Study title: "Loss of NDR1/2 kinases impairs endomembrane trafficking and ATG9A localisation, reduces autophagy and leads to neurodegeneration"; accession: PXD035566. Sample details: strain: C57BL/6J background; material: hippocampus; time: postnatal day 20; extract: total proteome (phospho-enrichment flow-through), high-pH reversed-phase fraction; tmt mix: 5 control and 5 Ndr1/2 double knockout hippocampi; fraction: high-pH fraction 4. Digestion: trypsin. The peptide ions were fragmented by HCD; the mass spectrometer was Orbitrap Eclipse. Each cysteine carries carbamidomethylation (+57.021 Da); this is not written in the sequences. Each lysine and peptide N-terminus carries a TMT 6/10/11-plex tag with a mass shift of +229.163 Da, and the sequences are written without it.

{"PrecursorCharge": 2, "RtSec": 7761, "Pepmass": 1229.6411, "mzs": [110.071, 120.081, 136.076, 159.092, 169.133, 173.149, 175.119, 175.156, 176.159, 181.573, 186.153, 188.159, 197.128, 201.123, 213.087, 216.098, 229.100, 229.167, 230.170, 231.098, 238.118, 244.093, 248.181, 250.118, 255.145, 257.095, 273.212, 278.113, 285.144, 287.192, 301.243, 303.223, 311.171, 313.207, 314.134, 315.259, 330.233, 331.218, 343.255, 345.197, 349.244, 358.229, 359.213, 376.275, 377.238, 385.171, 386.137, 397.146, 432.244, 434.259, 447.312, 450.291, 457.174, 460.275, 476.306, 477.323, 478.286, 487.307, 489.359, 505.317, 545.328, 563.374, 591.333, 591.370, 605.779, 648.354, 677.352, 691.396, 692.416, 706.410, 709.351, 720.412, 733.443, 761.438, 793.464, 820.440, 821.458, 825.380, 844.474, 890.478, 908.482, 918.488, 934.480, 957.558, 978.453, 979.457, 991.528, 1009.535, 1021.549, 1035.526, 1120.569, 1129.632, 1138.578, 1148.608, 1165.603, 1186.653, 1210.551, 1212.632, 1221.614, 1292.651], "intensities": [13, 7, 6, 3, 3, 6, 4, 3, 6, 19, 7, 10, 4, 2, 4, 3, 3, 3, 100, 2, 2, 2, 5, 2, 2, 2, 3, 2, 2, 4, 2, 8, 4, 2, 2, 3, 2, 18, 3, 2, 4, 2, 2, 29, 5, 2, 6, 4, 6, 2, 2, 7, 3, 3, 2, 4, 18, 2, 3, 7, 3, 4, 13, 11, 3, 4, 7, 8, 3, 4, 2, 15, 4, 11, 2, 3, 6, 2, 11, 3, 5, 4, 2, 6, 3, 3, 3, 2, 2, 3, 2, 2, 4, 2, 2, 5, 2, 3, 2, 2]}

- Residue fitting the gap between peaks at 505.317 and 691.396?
  Observed 186.079, residue mass 186.079, matched to tryptophan (W).

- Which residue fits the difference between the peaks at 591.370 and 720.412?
  The match is glutamate (E): gap 129.042, residue mass 129.043.

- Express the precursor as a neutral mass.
  Neutral mass: 2457.268 Da; formula: (m/z − 1.00728) × 2.

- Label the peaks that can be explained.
  376.275 -> y1 +K, 505.317 -> y2 +E, 691.396 -> y3 +W, 820.440 -> y4 +E, 934.480 -> y5 +N, 1035.526 -> y6 +T, 1148.608 -> y7 +L, 331.218 -> b1 +T, 478.286 -> b2 +F, 591.370 -> b3 +L, 720.412 -> b4 +E, 821.458 -> b5 +T, 908.482 -> b6 +S, 1009.535 -> b7 +T, 1138.578 -> b8 +E, 487.307 -> y2-H2O, 460.275 -> b2-H2O, 890.478 -> b6-H2O, 991.528 -> b7-H2O, 1120.569 -> b8-H2O, 1221.614 -> b9-H2O, 1292.651 -> b10-H2O, 303.223 -> a1, 450.291 -> a2, 563.374 -> a3, 692.416 -> a4, 793.464 -> a5, 120.081 -> immonium F, 159.092 -> immonium W, 230.170 -> whole tag

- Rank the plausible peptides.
    TFLETSTETALTNEWEK, probability 99%

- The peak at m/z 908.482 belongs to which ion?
  Assignment for m/z 908.482: b6, i.e. the first 6 residues (TFLETS), charge 1+.

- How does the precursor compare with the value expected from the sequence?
  The calculated value is m/z 1229.6413, and the resulting error is -0.2 ppm.

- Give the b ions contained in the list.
  b1, b2, b3, b4, b5, b6, b7 and b8.